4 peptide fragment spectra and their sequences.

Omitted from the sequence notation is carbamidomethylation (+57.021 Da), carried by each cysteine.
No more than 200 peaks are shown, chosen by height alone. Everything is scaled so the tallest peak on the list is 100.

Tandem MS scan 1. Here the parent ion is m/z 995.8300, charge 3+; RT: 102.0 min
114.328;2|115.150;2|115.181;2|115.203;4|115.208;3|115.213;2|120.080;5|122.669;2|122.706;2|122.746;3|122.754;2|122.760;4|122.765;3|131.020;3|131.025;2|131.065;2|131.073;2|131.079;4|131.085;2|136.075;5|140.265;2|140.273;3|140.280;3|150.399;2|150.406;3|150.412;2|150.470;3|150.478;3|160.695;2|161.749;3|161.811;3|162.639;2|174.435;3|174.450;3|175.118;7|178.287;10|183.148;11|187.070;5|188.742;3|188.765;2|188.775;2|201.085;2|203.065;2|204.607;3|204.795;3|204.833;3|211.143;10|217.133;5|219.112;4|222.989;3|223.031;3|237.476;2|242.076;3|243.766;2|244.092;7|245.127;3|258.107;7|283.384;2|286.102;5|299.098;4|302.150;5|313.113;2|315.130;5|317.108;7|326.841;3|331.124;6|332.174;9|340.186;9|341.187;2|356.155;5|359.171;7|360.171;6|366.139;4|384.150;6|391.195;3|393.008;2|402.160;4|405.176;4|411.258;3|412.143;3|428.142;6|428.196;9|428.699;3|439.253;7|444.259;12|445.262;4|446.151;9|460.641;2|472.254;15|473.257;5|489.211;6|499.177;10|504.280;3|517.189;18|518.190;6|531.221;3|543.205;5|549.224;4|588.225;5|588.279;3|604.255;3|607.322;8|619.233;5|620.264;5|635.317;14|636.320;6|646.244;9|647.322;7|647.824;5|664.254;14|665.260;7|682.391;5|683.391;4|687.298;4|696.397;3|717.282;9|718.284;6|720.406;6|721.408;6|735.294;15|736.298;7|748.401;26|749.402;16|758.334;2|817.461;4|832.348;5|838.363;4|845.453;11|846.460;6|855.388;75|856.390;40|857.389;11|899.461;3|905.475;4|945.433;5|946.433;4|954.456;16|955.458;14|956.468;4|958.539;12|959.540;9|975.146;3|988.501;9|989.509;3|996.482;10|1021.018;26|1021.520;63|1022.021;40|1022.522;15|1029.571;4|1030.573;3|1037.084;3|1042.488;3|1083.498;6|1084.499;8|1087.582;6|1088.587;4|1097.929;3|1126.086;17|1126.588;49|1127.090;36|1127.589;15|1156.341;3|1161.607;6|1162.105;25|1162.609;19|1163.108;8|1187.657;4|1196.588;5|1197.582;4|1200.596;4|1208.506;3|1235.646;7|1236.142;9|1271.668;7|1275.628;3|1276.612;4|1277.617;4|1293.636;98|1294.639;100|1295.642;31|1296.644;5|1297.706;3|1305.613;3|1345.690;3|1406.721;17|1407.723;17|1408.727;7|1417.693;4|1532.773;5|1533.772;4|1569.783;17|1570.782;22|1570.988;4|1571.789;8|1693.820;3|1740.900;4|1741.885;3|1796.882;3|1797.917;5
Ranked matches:
#1 DSGGEAFAPIPFGGIYLPLEVPASQCHR - 90%
Peak annotations: {"1294.639": "y11 isotope", "1293.636": "y11", "855.388": "y7", "1021.520": "y18^2+ isotope", "1022.021": "y18^2+ 2nd isotope", "856.390": "y7 isotope", "1295.642": "y11 2nd isotope", "1021.018": "y18^2+", "1570.782": "y13 isotope", "517.189": "b6", "1407.723": "y12 isotope", "1569.783": "y13", "1406.721": "y12", "1126.086": "y20^2+", "954.456": "y8", "1022.522": "y18^2+ 3rd isotope", "472.254": "internal PFGGI", "735.294": "b8", "635.317": "internal PFGGIY", "664.254": "b7", "955.458": "y8 isotope", "183.148": "internal PI-28", "857.389": "y7 2nd isotope", "499.177": "b6-18", "211.143": "internal PI", "428.196": "y7^2+", "717.282": "b8-18", "340.186": "internal PLE", "646.244": "b7-18", "446.151": "b5", "1571.789": "y13 2nd isotope", "1084.499": "y9 isotope", "317.108": "b4", "736.298": "b8 isotope", "665.260": "b7 isotope", "244.092": "internal GGE", "647.322": "y11^2+", "359.171": "internal PFGG", "258.107": "internal GEA", "175.118": "y1", "439.253": "internal PLEV", "1408.727": "y12 2nd isotope", "636.320": "internal PFGGIY isotope", "1161.607": "y21^2+", "1083.498": "y9", "718.284": "b8-18 isotope", "331.124": "internal SGGE", "428.142": "b5-18", "518.190": "b6 isotope", "136.075": "imm(Y)", "473.257": "internal PFGGI isotope", "647.824": "y11^2+ isotope", "1296.644": "y11 3rd isotope", "945.433": "b10", "302.150": "internal PFG", "832.348": "b9", "217.133": "internal PF-28", "187.070": "internal GE", "315.130": "internal GGEA", "120.080": "imm(F)", "1196.588": "y10", "1277.617": "y11-17 isotope", "956.468": "y8 2nd isotope", "1197.582": "y10 isotope", "299.098": "b4-18", "1276.612": "y11-17", "946.433": "b10 isotope", "838.363": "y7-17", "405.176": "internal GEAF", "687.298": "y5", "219.112": "internal AF", "1275.628": "y11-18", "242.076": "b3-18", "1042.488": "b11", "391.195": "internal GGIY", "428.699": "y7^2+ isotope", "245.127": "internal PF", "758.334": "y6", "201.085": "internal EA", "203.065": "b2", "341.187": "internal PLE isotope"}

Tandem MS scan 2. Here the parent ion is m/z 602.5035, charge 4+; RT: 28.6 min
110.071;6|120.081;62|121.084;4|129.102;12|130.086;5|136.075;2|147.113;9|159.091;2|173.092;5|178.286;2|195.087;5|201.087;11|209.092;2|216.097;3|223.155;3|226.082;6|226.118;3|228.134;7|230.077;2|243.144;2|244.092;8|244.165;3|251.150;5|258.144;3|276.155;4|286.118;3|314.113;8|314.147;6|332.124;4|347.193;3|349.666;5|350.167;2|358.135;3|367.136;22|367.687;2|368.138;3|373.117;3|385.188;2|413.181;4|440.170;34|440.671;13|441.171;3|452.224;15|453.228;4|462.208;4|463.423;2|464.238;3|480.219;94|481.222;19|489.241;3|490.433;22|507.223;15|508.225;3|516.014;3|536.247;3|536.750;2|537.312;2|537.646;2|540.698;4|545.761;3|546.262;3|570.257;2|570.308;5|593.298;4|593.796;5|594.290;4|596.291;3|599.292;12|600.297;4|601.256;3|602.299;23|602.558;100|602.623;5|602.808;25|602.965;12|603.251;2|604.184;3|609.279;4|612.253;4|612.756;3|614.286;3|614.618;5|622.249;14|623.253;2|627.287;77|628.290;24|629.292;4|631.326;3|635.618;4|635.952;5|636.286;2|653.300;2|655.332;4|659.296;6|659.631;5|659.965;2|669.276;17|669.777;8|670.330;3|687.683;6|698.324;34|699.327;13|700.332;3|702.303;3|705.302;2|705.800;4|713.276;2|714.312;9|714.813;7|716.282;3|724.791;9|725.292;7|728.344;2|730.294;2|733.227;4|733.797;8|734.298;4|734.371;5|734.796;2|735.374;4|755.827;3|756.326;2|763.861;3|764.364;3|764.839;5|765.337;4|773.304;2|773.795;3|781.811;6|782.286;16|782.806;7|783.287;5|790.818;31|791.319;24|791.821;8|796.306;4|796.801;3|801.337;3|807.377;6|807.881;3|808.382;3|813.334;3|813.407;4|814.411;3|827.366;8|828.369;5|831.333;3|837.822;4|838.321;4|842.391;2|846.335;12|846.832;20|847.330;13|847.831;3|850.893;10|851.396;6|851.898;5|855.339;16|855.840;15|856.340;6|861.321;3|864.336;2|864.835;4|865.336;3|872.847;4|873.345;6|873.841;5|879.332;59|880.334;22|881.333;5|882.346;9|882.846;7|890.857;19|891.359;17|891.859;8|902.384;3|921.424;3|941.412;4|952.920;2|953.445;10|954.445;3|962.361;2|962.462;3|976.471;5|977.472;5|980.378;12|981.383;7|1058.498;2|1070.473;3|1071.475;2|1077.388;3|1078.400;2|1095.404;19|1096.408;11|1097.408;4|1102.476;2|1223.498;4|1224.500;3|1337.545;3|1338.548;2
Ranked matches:
#1 HGGDLFAENENKDTPCDCAEK - 99%
Peak annotations: {"480.219": "b5", "627.287": "b6", "120.081": "imm(F)", "879.332": "y7", "698.324": "b7", "440.170": "y7^2+", "790.818": "y13^2+", "791.319": "y13^2+ isotope", "628.290": "b6 isotope", "880.334": "y7 isotope", "367.136": "b4", "846.832": "y14-17^2+", "481.222": "b5 isotope", "890.857": "y15^2+", "1095.404": "y9", "891.359": "y15^2+ isotope", "669.276": "y11^2+", "782.286": "y6", "855.339": "y14^2+", "855.840": "y14^2+ isotope", "507.223": "y4", "452.224": "a5", "622.249": "y5", "847.330": "y14-17^2+ isotope", "440.671": "y7^2+ isotope", "699.327": "b7 isotope", "980.378": "y8", "846.335": "y14-18^2+", "599.292": "a6", "129.102": "y1-18", "201.087": "internal AE", "1096.408": "y9 isotope", "724.791": "y12-18^2+", "714.312": "b13^2+", "882.346": "y15-17^2+", "147.113": "y1", "827.366": "b8", "891.859": "y15^2+ 2nd isotope", "791.821": "y13^2+ 2nd isotope", "669.777": "y11^2+ isotope", "244.092": "internal EN", "733.797": "y12^2+", "714.813": "b13^2+ isotope", "725.292": "y12-18^2+ isotope", "981.383": "y8 isotope", "882.846": "y15-17^2+ isotope", "110.071": "imm(H)", "856.340": "y14^2+ 2nd isotope", "314.147": "b6^2+", "781.811": "y13-18^2+", "226.082": "internal EN-18", "195.087": "b2", "828.369": "b8 isotope", "764.839": "b14^2+", "783.287": "y6 isotope", "881.333": "y7 2nd isotope", "173.092": "internal AE-28", "349.666": "b7^2+", "130.086": "y1-17", "941.412": "b9", "1223.498": "y10", "612.253": "y10^2+", "765.337": "b14^2+ isotope", "121.084": "imm(F) isotope", "1097.408": "y9 2nd isotope", "462.208": "b5-18", "629.292": "b6 2nd isotope", "733.227": "internal PCDCAE", "453.228": "a5 isotope", "600.297": "a6 isotope", "734.298": "y12^2+ isotope", "276.155": "y2", "705.800": "b13-17^2+", "609.279": "b6-18", "258.144": "y2-18", "368.138": "b4 isotope", "861.321": "y7-18", "441.171": "y7^2+ 2nd isotope", "347.193": "y3", "508.225": "y4 isotope", "700.332": "b7 2nd isotope", "216.097": "internal EN-28", "847.831": "y14-17^2+ 2nd isotope", "755.827": "b14-18^2+", "612.756": "y10^2+ isotope", "670.330": "a7", "604.184": "internal PCDCA", "1224.500": "y10 isotope", "1077.388": "y9-18", "373.117": "internal PCD", "358.135": "internal NEN", "1337.545": "y11", "1078.400": "y9-18 isotope", "705.302": "b13-18^2+", "734.796": "y12^2+ 2nd isotope", "350.167": "b7^2+ isotope", "1338.548": "y11 isotope", "756.326": "b14-18^2+ isotope", "623.253": "y5 isotope", "230.077": "internal GGD", "962.361": "y8-18", "243.144": "internal NK"}

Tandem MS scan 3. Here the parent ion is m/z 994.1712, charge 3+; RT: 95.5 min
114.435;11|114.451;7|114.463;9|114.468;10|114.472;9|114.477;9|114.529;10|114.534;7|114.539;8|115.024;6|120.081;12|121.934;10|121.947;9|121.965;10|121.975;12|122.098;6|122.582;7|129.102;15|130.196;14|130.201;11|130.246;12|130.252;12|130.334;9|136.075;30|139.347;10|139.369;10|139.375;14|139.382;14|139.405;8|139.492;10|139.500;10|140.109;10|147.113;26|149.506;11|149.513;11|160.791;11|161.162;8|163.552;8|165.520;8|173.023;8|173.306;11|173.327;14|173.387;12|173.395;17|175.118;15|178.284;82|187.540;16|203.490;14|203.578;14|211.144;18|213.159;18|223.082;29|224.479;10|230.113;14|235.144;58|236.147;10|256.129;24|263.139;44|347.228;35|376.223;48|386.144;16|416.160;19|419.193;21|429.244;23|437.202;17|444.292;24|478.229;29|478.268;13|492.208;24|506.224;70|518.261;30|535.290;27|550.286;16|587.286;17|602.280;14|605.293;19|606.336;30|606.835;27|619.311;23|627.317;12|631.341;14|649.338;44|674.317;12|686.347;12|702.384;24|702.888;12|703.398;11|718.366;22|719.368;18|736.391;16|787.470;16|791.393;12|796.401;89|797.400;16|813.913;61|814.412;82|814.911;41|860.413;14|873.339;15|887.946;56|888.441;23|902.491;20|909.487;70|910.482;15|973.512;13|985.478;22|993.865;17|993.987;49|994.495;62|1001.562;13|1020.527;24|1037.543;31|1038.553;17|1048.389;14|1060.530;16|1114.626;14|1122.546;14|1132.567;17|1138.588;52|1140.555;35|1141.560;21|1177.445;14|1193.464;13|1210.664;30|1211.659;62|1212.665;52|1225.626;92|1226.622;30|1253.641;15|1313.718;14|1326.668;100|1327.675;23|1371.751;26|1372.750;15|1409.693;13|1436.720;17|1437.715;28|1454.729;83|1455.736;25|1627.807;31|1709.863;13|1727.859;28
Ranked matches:
#1 YVSSVLSFQEISSVQTSTQLFNGMTVK - 99%
Peak annotations: {"1326.668": "y12", "1225.626": "y11", "796.401": "y7", "1454.729": "y13", "909.487": "y8", "235.144": "a2", "1138.588": "y10", "263.139": "b2", "649.338": "y6", "1140.555": "b10", "347.228": "y3", "1037.543": "y9", "1226.622": "y11 isotope", "518.261": "b5-18", "136.075": "imm(Y)", "1437.715": "y13-17", "1727.859": "y16", "535.290": "y5", "147.113": "y1", "1455.736": "y13 isotope", "492.208": "internal SFQE", "1327.675": "y12 isotope", "419.193": "b4-18", "1141.560": "b10 isotope", "213.159": "internal VL", "1038.553": "y9 isotope", "1436.720": "y13-18", "437.202": "b4", "736.391": "b7", "797.400": "y7 isotope", "1253.641": "b11", "129.102": "y1-18", "1122.546": "b10-18", "631.341": "b6-18", "230.113": "internal QT", "1409.693": "b13-18", "1709.863": "y16-18", "478.268": "y4", "120.081": "imm(F)", "236.147": "a2 isotope"}

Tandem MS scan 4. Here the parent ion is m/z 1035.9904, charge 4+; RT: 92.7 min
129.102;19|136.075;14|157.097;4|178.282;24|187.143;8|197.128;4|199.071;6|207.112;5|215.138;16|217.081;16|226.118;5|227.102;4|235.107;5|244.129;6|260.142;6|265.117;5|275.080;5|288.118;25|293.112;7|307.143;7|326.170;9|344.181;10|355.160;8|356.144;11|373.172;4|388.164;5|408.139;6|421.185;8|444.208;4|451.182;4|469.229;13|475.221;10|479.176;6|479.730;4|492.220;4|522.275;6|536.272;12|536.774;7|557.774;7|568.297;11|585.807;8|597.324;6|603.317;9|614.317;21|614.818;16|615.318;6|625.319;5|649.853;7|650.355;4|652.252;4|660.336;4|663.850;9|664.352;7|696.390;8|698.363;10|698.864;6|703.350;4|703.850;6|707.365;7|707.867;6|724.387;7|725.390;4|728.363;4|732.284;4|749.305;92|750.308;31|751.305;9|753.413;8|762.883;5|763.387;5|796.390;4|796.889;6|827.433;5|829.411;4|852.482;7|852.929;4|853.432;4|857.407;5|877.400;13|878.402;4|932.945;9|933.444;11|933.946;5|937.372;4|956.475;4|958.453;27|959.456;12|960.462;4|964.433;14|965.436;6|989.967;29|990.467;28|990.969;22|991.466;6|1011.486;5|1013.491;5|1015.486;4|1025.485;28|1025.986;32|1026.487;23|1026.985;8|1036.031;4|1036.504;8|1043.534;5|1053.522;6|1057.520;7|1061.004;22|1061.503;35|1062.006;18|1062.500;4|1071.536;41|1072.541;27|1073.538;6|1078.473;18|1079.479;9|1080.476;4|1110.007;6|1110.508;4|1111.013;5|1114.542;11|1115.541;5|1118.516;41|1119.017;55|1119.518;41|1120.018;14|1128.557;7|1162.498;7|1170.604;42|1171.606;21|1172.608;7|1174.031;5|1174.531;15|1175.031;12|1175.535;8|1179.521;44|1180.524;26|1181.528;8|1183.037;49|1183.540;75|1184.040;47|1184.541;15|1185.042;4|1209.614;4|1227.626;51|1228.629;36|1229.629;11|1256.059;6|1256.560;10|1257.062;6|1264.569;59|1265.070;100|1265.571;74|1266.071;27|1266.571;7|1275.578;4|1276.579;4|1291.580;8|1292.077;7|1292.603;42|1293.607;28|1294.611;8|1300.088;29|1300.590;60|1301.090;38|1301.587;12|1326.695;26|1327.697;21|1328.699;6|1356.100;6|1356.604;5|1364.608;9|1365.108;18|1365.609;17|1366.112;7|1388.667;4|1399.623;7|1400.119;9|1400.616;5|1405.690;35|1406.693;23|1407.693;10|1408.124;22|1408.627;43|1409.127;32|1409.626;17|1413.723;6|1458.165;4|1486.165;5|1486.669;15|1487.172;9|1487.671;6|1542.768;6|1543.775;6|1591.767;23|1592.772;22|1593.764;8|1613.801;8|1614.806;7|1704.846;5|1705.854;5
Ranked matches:
#1 ITEMKPEELVGVSEAYEDAANCLWLLTNSKPCANCK - 99%
Peak annotations: {"1265.070": "y21^2+ isotope", "749.305": "y6", "1183.540": "y20^2+ isotope", "1265.571": "y21^2+ 2nd isotope", "1300.590": "y22^2+ isotope", "1264.569": "y21^2+", "1119.017": "y19^2+ isotope", "1227.626": "b11", "1183.037": "y20^2+", "1184.040": "y20^2+ 2nd isotope", "1179.521": "y10", "1408.627": "y24^2+ isotope", "1292.603": "y11", "1170.604": "b10", "1118.516": "y19^2+", "1071.536": "b9", "1119.518": "y19^2+ 2nd isotope", "1301.090": "y22^2+ 2nd isotope", "1228.629": "b11 isotope", "1405.690": "y12", "1061.503": "y18^2+ isotope", "1025.986": "y17^2+ isotope", "1409.127": "y24^2+ 2nd isotope", "750.308": "y6 isotope", "1300.088": "y22^2+", "989.967": "y16^2+", "990.467": "y16^2+ isotope", "1025.485": "y17^2+", "1293.607": "y11 isotope", "1266.071": "y21^2+ 3rd isotope", "1072.541": "b9 isotope", "958.453": "b8", "1180.524": "y10 isotope", "1326.695": "b12", "288.118": "internal SEA", "1026.487": "y17^2+ 2nd isotope", "1591.767": "y13", "1406.693": "y12 isotope", "1408.124": "y24^2+", "1061.004": "y18^2+", "1592.772": "y13 isotope", "990.969": "y16^2+ 2nd isotope", "614.317": "b11^2+", "1171.606": "b10 isotope", "1327.697": "b12 isotope", "129.102": "y1-18", "1062.006": "y18^2+ 2nd isotope", "1365.108": "y23^2+ isotope", "1078.473": "y9", "1365.609": "y23^2+ 2nd isotope", "1409.626": "y24^2+ 3rd isotope", "217.081": "internal SE", "614.818": "b11^2+ isotope", "215.138": "b2", "1174.531": "y20-17^2+", "1184.541": "y20^2+ 3rd isotope", "1486.669": "y26^2+ isotope", "136.075": "imm(Y)", "964.433": "y8", "1120.018": "y19^2+ 3rd isotope", "469.229": "internal PEEL", "877.400": "y7", "1175.031": "y20-17^2+ isotope", "536.272": "b9^2+", "1301.587": "y22^2+ 3rd isotope", "959.456": "b8 isotope", "356.144": "internal PEE", "568.297": "internal PEELV", "933.444": "y15^2+ isotope", "1229.629": "b11 2nd isotope", "698.363": "b13-18^2+", "344.181": "b3", "475.221": "b4", "1256.560": "y21-17^2+ isotope", "1407.693": "y12 2nd isotope", "603.317": "b5", "1364.608": "y23^2+", "1400.119": "y24-17^2+ isotope", "932.945": "y15^2+", "1079.479": "y9 isotope", "326.170": "b3-18", "1487.172": "y26^2+ 2nd isotope", "751.305": "y6 2nd isotope", "663.850": "b12^2+", "1026.985": "y17^2+ 3rd isotope", "187.143": "a2", "1181.528": "y10 2nd isotope", "421.185": "y3", "1291.580": "y22-17^2+", "1294.611": "y11 2nd isotope", "585.807": "b10^2+", "1613.801": "b15", "1175.535": "y20-17^2+ 2nd isotope", "1593.764": "y13 2nd isotope", "1614.806": "b15 isotope", "707.365": "b13^2+", "1172.608": "b10 2nd isotope", "536.774": "b9^2+ isotope", "307.143": "y2", "1292.077": "y22-17^2+ isotope", "293.112": "internal YE", "664.352": "b12^2+ isotope", "1366.112": "y23^2+ 3rd isotope", "1399.623": "y24-17^2+", "1162.498": "y10-17", "260.142": "internal MK", "1073.538": "b9 2nd isotope", "199.071": "internal SE-18", "408.139": "internal YED", "615.318": "b11^2+ 2nd isotope", "698.864": "b13-18^2+ isotope", "1542.768": "b14", "479.176": "internal AYED", "1356.100": "y23-17^2+", "1487.671": "y26^2+ 3rd isotope", "1256.059": "y21-17^2+", "1110.007": "y19-17^2+", "703.850": "y12^2+ isotope", "965.436": "y8 isotope", "1053.522": "b9-18", "1413.723": "b13", "244.129": "internal GVS", "991.466": "y16^2+ 3rd isotope", "1543.775": "b14 isotope", "1257.062": "y21-17^2+ 2nd isotope", "707.867": "b13^2+ isotope", "796.889": "y13^2+ isotope", "1328.699": "b12 2nd isotope", "207.112": "internal AY-28", "235.107": "internal AY", "625.319": "internal PEELVG", "226.118": "internal GVS-18", "1111.013": "y19-17^2+ 2nd isotope", "933.946": "y15^2+ 2nd isotope", "1705.854": "y14 isotope", "388.164": "internal NCL", "1704.846": "y14", "1356.604": "y23-17^2+ isotope", "1400.616": "y24-17^2+ 2nd isotope", "1486.165": "y26^2+", "762.883": "b14-18^2+", "275.080": "internal NC", "763.387": "b14-18^2+ isotope", "265.117": "internal YE-28", "1174.031": "y20-18^2+", "157.097": "internal VG", "227.102": "internal PE", "1062.500": "y18^2+ 3rd isotope", "796.390": "y13^2+", "197.128": "b2-18", "1209.614": "b11-18", "451.182": "internal SEAY", "960.462": "b8 2nd isotope", "878.402": "y7 isotope", "732.284": "y6-17", "652.252": "y5", "373.172": "internal GVSE", "853.432": "y14^2+ isotope", "1110.508": "y19-17^2+ isotope", "479.730": "b8^2+", "703.350": "y12^2+", "852.929": "y14^2+", "1080.476": "y9 2nd isotope", "829.411": "b7", "492.220": "y4", "1275.578": "b23^2+", "1388.667": "y12-17"}

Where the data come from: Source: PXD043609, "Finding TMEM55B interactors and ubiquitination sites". Source organism: Homo sapiens. Experimental condition: strain: U2OS; material: cells; genotype: overexpression of TMEM55B-GFP; extract: GFP immunoprecipitation, gel bands. Proteins were cut into peptides with trypsin. Precursors were fragmented using HCD; instrument: Orbitrap Fusion Lumos.